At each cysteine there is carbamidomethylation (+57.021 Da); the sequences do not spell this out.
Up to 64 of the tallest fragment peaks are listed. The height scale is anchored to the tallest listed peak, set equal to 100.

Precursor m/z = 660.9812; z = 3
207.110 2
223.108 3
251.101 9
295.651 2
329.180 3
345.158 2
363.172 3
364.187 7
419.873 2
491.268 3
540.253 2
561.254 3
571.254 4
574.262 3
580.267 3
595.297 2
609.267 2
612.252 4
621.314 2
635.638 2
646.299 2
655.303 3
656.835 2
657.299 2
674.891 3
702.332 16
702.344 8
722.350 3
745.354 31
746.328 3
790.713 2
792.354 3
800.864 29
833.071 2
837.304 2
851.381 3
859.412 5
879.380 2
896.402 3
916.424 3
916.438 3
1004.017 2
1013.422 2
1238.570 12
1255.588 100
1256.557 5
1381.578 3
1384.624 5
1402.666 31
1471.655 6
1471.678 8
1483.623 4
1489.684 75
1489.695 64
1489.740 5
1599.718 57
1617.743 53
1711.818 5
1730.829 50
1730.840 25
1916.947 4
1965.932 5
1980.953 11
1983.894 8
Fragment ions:
ion	m/z
a2	223.108
b2	251.101
internal IQS	329.180
b3	364.187
y11-NH3 2+	571.254
parent-NH3 3+	655.303
y7	722.350
y14 2+	745.354
b13 2+	746.328
y15-NH3 2+	800.864
y8	859.412
y9	916.424
y12-NH3	1238.570
y12	1255.588
y13-H2O	1384.624
y13	1402.666
y14-H2O	1471.678
y14	1489.684
y15-H2O	1599.718
y15	1617.743
y16	1730.829
What it could be:
#1 SYIQSFPNQGHTMNASAK (prob. 0.99)
Mods: none | Formula: C85H129N25O28S | Monoisotopic mass: 1979.9160 Da | Matched intensity: 67% | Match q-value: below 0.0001 | From protein: Alpha/beta hydrolase (D1632_03905, A0A3M7LG72) | Residues: 285-302 | Species: Chryseobacterium nematophagum

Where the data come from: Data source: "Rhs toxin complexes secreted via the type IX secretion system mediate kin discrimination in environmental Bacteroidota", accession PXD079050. In terms of species, the sample is from Chryseobacterium nematophagum. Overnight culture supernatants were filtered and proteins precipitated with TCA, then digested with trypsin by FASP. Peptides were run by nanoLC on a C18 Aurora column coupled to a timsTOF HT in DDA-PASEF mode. Experimental condition: material: culture supernatant (secreted proteins); genotype: wild type; time: overnight culture; extract: TCA precipitation. Proteolytic enzyme: trypsin. Acquisition instrument: timsTOF HT.